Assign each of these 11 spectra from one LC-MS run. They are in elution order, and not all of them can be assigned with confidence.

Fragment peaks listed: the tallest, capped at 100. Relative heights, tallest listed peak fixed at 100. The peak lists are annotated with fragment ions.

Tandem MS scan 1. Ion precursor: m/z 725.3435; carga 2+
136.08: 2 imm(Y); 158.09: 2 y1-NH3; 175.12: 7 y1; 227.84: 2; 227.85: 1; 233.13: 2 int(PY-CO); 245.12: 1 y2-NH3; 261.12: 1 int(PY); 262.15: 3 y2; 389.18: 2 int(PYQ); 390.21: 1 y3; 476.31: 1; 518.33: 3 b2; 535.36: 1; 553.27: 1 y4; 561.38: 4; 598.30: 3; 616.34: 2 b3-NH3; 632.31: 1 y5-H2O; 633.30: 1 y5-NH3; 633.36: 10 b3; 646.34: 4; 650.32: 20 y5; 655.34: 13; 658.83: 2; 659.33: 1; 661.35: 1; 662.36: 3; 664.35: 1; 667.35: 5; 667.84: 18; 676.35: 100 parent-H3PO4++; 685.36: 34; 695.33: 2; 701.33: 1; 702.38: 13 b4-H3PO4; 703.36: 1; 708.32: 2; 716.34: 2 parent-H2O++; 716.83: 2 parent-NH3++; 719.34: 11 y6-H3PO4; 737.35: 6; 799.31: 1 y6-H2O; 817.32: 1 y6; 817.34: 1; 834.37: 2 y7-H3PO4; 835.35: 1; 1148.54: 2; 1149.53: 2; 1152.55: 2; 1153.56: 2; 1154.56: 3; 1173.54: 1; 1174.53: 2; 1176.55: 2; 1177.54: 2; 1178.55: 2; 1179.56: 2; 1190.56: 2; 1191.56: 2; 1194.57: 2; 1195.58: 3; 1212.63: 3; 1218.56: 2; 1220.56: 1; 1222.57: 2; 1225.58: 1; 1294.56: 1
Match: [TMTpro]-GRDS[Phospho]PYQSR
Confidence in the match: 0.99
Competing matches: nothing close
Theoretical neutral mass: 1448.6734 Da
Bond coverage: 7 of 8
Organism: Homo sapiens
Measured neutral mass: 1448.672 Da

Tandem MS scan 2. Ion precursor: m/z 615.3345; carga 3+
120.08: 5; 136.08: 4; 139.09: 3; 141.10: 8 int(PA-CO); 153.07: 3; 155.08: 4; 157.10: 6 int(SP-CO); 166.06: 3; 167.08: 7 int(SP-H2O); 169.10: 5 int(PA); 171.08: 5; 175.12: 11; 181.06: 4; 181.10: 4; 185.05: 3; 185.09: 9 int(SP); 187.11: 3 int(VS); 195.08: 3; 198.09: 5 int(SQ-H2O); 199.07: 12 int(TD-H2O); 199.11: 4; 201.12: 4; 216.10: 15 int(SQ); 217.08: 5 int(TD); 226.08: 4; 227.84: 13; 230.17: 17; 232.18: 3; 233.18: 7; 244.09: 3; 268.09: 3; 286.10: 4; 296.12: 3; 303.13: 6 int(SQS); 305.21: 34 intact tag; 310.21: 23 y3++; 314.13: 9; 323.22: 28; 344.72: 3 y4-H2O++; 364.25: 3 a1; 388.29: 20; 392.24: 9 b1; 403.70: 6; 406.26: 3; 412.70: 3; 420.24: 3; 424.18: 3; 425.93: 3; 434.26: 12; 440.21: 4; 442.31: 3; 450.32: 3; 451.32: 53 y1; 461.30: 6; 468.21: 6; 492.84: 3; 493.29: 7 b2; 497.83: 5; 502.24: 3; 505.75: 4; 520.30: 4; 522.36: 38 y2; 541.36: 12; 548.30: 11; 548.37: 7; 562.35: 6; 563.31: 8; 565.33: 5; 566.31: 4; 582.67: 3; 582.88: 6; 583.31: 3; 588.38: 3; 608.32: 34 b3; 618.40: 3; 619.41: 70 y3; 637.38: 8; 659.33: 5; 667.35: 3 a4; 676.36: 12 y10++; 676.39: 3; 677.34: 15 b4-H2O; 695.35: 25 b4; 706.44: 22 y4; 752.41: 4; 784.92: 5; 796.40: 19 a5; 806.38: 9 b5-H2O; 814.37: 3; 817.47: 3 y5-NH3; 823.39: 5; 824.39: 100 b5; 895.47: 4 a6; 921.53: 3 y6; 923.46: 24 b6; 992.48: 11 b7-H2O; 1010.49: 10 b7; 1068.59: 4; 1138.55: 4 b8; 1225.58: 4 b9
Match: [TMTpro]-STDSEVSQSPAK[TMTpro]
Confidence in the match: 0.99
Competing matches: nothing close
Theoretical neutral mass: 1842.9820 Da
Bond coverage: 11 of 11
Organism: Homo sapiens
Measured neutral mass: 1842.982 Da

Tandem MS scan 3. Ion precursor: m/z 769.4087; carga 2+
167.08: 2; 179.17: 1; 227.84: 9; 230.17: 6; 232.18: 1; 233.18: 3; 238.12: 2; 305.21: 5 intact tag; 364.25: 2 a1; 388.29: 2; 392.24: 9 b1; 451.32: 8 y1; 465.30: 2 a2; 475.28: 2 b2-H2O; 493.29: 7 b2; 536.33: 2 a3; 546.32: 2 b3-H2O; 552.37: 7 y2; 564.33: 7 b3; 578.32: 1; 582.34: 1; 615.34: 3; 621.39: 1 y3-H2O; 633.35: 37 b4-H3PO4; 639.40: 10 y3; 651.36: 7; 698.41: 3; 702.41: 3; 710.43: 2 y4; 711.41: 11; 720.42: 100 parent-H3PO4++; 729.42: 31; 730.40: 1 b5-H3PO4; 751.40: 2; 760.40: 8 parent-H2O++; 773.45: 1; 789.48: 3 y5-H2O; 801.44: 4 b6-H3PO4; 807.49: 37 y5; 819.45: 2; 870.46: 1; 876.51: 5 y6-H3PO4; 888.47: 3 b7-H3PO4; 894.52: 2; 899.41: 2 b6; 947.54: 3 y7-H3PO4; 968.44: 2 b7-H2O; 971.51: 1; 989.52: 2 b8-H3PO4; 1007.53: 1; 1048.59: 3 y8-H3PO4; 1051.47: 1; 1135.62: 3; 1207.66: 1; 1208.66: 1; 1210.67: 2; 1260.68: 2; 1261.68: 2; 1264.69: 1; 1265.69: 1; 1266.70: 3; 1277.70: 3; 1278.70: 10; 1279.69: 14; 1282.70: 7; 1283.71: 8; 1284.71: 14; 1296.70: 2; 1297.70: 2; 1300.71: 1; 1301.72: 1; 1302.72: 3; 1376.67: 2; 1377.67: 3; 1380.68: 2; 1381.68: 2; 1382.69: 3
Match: [TMTpro]-STAS[Phospho]PASTK[TMTpro]
Confidence in the match: 0.99
Competing matches: nothing close
Theoretical neutral mass: 1536.8046 Da
Bond coverage: 8 of 8
Organism: Homo sapiens
Measured neutral mass: 1536.803 Da

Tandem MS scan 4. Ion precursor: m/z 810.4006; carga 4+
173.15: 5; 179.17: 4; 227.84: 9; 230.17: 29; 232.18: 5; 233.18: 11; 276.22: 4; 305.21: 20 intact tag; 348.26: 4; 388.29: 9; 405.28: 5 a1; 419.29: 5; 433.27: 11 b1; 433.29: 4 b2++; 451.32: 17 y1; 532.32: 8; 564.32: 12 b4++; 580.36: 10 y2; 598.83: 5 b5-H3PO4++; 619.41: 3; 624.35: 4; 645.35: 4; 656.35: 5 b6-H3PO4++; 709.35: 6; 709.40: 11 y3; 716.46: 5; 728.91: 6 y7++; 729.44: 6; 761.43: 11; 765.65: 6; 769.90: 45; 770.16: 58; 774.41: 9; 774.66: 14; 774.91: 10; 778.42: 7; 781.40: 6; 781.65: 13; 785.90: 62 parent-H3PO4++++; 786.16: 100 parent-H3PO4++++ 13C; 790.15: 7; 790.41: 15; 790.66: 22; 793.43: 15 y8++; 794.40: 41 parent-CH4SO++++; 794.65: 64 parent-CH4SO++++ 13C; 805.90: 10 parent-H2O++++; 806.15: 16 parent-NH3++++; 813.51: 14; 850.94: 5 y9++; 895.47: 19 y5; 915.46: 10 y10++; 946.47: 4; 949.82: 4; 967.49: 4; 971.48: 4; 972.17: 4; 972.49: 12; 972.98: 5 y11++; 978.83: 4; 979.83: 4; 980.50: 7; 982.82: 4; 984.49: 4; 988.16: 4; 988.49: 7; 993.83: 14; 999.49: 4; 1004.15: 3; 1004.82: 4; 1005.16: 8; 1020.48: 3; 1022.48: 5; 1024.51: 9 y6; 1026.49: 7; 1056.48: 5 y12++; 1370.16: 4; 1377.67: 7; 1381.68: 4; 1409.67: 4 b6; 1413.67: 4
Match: [TMTpro]-QK[TMTpro]M[Oxidation]DS[Phospho]DEDEK[TMTpro]EGEEEK[TMTpro]
Confidence in the match: 0.99
Competing matches: nothing close
Theoretical neutral mass: 3237.5742 Da
Bond coverage: 13 of 15
Organism: Homo sapiens
Measured neutral mass: 3237.573 Da

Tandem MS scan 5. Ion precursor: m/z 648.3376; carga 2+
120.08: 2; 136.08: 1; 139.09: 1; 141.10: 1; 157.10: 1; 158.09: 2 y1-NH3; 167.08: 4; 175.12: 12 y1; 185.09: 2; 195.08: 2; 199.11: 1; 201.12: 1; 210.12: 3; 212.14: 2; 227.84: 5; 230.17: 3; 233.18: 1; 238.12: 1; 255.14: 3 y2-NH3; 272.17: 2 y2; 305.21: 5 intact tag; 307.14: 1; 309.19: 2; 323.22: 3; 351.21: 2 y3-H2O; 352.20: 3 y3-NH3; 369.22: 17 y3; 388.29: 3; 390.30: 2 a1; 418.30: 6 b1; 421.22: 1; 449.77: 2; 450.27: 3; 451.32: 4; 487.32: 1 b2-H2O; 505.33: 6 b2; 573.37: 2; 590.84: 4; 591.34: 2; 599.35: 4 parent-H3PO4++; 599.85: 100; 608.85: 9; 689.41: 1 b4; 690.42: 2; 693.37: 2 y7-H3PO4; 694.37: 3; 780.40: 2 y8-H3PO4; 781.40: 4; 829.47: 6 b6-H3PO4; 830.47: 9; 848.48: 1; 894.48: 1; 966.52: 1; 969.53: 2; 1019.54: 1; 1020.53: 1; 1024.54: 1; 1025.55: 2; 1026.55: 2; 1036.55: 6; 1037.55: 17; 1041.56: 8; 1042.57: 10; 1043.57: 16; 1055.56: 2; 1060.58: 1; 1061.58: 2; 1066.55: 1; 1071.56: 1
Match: [TMTpro]-LSPSAS[Phospho]PPR
Confidence in the match: 0.90
Competing matches: [TMTpro]-LSPS[Phospho]ASPPR (confidence 0.05)
Localization is not certain.
Theoretical neutral mass: 1294.6607 Da
Bond coverage: 6 of 8
Organism: Homo sapiens
Measured neutral mass: 1294.661 Da

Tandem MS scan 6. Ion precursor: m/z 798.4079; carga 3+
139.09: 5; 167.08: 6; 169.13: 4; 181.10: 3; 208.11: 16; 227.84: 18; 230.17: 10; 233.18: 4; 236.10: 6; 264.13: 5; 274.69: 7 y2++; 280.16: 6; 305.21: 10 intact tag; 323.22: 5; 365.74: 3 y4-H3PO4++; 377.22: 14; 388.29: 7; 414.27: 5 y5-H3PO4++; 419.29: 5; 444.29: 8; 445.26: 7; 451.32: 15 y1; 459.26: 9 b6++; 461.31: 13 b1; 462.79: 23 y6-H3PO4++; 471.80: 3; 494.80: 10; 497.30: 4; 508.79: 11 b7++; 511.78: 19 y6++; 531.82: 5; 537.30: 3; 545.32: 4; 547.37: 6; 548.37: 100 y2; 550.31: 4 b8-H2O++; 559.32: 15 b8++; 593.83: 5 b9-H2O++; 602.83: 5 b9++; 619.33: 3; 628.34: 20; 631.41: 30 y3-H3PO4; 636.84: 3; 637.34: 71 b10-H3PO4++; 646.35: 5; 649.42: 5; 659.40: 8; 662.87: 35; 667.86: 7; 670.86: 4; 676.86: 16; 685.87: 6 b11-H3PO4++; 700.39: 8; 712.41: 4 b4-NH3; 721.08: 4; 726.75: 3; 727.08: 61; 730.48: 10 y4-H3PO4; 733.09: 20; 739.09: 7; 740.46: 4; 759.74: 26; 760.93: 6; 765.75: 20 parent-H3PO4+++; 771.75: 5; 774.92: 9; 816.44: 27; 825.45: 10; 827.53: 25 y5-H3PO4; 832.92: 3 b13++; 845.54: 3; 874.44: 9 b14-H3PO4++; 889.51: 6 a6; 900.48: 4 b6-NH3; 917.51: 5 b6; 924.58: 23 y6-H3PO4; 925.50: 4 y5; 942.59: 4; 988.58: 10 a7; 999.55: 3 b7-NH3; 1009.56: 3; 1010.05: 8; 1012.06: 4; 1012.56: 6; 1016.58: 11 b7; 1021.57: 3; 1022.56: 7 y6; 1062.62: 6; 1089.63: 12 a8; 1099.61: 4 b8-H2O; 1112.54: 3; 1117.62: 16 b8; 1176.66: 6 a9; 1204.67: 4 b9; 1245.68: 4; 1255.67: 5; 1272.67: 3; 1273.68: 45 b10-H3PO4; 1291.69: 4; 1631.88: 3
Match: [TMTpro]-RPGNSTVTSS[Phospho]PPVT[Phospho]PK[TMTpro]
Confidence in the match: 0.98
Competing matches: nothing close
Theoretical neutral mass: 2392.2050 Da
Bond coverage: 10 of 15
Organism: Homo sapiens
Measured neutral mass: 2392.202 Da

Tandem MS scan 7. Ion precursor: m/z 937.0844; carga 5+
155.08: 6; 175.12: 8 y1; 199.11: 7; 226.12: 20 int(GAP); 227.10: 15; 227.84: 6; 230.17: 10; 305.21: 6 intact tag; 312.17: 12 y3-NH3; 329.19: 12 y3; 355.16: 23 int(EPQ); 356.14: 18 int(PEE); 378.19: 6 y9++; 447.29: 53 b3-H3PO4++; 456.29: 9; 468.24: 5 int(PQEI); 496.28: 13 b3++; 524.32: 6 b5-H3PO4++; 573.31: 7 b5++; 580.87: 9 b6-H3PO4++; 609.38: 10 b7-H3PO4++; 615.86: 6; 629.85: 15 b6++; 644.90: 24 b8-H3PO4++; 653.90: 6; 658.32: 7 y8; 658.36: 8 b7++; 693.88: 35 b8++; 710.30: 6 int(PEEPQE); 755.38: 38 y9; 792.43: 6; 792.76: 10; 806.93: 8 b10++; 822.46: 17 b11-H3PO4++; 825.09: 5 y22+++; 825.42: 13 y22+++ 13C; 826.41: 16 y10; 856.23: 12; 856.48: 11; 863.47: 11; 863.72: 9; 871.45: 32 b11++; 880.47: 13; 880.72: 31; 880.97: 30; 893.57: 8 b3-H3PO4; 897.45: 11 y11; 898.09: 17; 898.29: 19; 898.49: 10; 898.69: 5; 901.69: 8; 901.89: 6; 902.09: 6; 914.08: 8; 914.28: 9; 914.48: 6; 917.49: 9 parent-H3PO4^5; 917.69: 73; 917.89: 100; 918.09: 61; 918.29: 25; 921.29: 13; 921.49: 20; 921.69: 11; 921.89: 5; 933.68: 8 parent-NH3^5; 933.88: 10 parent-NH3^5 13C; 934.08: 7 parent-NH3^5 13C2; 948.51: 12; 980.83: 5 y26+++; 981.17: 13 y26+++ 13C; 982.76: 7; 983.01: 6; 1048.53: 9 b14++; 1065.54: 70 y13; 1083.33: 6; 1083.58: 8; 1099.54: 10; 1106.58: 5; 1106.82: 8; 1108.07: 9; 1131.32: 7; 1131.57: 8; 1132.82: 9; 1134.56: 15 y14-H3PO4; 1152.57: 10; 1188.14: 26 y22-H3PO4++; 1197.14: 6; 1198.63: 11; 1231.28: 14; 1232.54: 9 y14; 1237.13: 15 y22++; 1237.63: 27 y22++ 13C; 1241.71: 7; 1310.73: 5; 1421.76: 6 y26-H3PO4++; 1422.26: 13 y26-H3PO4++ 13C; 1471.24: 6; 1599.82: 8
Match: [TMTpro]-SK[TMTpro]S[Phospho]PGLGAPEEPQEIPLK[TMTpro]TERPDS[Phospho]PAAAPGSGGAPGR
Confidence in the match: 0.70
Competing matches: [TMTpro]-S[Phospho]K[TMTpro]SPGLGAPEEPQEIPLK[TMTpro]TERPDS[Phospho]PAAAPGSGGAPGR (confidence 0.15); something else (confidence 0.15)
Localization is not certain.
Organism: Homo sapiens
Measured neutral mass: 4680.386 Da

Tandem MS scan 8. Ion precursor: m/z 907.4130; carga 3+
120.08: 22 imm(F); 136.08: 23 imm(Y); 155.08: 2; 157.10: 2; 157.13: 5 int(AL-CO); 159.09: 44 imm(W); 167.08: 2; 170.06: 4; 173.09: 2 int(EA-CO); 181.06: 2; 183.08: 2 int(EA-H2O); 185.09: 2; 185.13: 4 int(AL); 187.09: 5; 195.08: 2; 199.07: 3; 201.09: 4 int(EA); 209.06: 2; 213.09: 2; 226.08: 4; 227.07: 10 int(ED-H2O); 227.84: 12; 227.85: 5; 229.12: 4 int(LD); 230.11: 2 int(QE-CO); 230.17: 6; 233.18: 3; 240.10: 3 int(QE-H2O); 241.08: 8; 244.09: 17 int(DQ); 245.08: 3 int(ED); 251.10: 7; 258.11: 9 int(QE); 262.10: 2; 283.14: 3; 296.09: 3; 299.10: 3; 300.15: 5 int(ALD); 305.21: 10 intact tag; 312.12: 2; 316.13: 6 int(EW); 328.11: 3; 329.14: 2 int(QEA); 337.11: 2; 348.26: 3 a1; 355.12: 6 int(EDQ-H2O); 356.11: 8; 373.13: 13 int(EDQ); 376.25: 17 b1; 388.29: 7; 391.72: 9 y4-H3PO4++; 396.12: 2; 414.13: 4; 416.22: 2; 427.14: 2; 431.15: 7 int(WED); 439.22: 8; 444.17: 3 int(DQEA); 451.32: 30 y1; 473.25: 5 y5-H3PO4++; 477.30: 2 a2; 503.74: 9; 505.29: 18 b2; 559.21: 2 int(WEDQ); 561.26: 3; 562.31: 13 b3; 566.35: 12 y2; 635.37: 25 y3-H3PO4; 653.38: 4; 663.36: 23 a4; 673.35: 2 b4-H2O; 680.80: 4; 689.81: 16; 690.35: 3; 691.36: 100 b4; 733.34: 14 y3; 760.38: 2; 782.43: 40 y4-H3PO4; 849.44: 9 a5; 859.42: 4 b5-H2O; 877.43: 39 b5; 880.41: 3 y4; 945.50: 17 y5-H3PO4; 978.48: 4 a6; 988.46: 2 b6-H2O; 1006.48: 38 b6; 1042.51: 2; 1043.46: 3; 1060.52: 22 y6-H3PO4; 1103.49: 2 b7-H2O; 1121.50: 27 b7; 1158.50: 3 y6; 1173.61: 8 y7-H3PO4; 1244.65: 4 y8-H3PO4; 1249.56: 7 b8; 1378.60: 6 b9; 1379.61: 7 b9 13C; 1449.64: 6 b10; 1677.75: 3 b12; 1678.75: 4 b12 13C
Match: [TMTpro]-AEGEWEDQEALDYFS[Phospho]DK[TMTpro]
Confidence in the match: 0.99
Competing matches: nothing close
Theoretical neutral mass: 2719.2188 Da
Bond coverage: 16 of 16
Organism: Homo sapiens
Measured neutral mass: 2719.217 Da

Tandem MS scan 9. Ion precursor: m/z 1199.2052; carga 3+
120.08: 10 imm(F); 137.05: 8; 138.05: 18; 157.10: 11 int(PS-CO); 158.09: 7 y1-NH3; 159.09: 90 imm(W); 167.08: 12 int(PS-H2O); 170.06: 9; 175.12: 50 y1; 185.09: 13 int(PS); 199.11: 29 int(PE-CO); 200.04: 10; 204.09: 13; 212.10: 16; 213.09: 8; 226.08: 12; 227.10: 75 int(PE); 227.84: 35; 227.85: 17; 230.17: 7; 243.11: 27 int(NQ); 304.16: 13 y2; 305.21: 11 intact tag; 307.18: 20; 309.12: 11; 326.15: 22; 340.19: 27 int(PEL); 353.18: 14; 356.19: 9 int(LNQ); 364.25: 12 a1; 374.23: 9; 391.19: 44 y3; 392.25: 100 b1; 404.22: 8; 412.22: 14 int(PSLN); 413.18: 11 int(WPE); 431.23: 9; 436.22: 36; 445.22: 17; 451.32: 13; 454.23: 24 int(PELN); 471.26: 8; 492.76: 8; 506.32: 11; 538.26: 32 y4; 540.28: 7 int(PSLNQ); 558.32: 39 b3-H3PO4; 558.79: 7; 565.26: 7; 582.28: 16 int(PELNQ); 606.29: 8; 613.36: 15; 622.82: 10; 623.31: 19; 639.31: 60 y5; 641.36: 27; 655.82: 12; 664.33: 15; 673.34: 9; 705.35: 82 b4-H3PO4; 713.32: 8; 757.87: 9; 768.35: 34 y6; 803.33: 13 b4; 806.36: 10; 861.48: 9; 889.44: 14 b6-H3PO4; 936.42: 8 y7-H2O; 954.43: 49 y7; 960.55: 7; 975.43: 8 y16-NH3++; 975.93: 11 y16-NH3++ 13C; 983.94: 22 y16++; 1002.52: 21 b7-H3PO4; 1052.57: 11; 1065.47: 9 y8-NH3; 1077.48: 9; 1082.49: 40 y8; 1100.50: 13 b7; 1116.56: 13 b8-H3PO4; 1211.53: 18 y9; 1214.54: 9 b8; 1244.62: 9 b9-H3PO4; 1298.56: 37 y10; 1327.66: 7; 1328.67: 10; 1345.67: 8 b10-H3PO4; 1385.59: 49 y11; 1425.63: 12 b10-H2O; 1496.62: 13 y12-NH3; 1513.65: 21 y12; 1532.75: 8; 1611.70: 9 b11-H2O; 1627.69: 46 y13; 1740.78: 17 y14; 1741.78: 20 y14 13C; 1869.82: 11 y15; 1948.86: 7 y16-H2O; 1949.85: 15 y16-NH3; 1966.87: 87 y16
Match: [TMTpro]-SPS[Phospho]M[Oxidation]PSLNQTWPELNQSSEQWETFSER
Confidence in the match: 0.90
Competing matches: [TMTpro]-S[Phospho]PSM[Oxidation]PSLNQTWPELNQSSEQWETFSER (confidence 0.05)
Localization is not certain.
Theoretical neutral mass: 3594.5935 Da
Bond coverage: 20 of 26
Organism: Homo sapiens
Measured neutral mass: 3594.594 Da

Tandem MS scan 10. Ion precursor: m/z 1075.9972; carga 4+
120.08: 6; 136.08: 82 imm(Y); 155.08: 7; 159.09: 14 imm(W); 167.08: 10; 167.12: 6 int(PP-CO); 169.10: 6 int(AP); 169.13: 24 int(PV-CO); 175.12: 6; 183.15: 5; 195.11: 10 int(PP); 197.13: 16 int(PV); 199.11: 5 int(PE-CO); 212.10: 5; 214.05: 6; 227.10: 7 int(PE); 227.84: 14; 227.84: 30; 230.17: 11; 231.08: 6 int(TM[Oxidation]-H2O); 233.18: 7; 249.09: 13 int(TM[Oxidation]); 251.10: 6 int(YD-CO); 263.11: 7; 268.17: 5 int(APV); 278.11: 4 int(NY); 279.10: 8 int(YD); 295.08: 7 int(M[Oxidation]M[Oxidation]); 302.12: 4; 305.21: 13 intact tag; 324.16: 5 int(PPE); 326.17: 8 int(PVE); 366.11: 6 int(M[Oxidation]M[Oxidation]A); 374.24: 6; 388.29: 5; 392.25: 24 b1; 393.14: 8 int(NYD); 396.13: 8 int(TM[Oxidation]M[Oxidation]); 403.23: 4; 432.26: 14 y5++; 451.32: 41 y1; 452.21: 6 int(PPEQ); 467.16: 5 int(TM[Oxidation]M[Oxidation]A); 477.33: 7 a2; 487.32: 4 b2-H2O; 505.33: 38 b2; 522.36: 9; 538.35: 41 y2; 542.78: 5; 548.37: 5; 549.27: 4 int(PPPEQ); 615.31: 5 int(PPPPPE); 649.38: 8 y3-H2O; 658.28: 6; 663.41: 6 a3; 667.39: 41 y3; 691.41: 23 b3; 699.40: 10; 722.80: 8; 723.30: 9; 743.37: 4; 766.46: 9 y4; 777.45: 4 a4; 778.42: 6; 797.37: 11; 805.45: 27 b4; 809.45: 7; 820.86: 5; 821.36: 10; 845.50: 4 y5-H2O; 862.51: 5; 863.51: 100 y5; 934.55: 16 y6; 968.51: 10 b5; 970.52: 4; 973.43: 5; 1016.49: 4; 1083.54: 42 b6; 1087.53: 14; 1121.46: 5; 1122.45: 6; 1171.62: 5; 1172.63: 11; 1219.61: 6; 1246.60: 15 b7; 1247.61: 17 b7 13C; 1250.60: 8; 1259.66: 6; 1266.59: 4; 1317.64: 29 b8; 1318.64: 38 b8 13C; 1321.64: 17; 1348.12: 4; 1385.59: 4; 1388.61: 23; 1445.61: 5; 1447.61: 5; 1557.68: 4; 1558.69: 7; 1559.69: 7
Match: [TMTpro]-SLWNYDYAPPPPPEQC[Carbamidomethyl]LS[Phospho]DDEITM[Oxidation]M[Oxidation]APVESK[TMTpro]
Confidence in the match: 0.60
Competing matches: [TMTpro]-SLWNYDYAPPPPPEQC[Carbamidomethyl]LSDDEIT[Phospho]M[Oxidation]M[Oxidation]APVESK[TMTpro] (confidence 0.30)
Localization is not certain.
Organism: Homo sapiens
Measured neutral mass: 4299.960 Da

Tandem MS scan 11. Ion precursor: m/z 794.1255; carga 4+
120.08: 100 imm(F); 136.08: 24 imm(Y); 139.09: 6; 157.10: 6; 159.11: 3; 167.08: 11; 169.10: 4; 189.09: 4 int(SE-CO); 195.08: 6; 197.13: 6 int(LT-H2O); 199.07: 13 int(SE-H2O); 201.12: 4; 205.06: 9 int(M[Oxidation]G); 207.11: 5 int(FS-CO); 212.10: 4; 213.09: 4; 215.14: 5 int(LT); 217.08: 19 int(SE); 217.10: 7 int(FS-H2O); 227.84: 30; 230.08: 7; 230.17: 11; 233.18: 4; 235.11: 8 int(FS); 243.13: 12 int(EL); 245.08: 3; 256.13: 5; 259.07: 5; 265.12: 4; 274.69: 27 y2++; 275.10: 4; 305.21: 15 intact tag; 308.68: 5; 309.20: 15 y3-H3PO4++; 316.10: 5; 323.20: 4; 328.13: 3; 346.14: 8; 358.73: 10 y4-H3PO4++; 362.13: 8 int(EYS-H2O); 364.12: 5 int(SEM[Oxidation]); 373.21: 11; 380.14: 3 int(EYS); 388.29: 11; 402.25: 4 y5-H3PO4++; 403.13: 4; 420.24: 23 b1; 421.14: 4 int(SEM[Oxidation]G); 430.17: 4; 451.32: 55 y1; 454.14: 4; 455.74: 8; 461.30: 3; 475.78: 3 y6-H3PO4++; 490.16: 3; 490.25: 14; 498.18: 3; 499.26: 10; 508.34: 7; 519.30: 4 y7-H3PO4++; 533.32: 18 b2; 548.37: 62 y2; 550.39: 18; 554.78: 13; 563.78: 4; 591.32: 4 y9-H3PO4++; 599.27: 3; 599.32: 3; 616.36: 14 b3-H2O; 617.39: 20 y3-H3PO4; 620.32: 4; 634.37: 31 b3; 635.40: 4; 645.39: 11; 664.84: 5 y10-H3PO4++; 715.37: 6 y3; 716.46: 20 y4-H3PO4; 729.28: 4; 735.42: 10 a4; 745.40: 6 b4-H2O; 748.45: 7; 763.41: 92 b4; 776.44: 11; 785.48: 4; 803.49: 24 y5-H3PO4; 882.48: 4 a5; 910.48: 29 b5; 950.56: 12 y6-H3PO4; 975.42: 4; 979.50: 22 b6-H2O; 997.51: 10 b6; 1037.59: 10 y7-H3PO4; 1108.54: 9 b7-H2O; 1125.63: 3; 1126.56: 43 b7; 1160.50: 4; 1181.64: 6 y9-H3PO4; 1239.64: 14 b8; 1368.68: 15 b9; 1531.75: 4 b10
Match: [TMTpro]-DLTEFSELEYSEM[Oxidation]GSSFSVS[Phospho]PK[TMTpro]
Confidence in the match: 0.99
Competing matches: nothing close
Theoretical neutral mass: 3172.4696 Da
Bond coverage: 13 of 21
Organism: Homo sapiens
Measured neutral mass: 3172.473 Da

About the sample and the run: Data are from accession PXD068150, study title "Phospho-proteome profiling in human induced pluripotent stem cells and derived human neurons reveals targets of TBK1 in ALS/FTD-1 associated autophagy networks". Organism(s): Homo sapiens. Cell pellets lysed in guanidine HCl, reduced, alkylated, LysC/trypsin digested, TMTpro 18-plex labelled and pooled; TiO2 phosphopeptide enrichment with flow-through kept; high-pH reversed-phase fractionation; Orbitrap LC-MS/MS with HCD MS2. Protease used: trypsin. These are HCD spectra.